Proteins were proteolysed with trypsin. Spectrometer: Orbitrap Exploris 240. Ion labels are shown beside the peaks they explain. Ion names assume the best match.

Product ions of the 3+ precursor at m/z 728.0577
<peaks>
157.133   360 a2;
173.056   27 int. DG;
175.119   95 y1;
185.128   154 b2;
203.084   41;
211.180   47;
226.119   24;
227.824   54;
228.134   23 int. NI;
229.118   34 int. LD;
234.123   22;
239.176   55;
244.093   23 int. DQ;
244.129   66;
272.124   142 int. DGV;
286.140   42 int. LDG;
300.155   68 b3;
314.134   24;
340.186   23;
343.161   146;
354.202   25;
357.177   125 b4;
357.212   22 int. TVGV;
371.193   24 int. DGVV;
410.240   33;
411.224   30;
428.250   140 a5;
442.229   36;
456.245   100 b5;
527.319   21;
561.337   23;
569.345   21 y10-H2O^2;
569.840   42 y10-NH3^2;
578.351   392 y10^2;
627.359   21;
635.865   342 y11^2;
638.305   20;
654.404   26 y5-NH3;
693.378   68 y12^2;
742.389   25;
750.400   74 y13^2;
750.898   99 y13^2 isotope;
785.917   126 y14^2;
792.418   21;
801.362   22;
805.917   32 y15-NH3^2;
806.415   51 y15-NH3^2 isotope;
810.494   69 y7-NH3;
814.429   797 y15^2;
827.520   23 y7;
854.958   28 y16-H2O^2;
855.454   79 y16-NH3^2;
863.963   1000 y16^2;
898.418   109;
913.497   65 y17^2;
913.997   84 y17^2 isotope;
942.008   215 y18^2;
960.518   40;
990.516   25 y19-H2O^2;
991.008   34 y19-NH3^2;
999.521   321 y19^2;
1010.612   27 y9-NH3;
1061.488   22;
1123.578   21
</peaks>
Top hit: ALDGVVGANDDQTVGVNILRR 99%
Explained intensity: 85%
Cleavages seen: 12 of 20
Observed mass: 2181.151 Da
Stretches of unproven order: A1-L2, Q12-V14, G15-R20
Apparently also in the isolation window: KAVVYPSTNYYPYGWGYR, 3+, precursor 728.69. Ions: 561.337: b5; 638.305: y5; 801.362: y6; 898.418: y7; 960.518: b9; 1061.488: y8; 1123.578: b10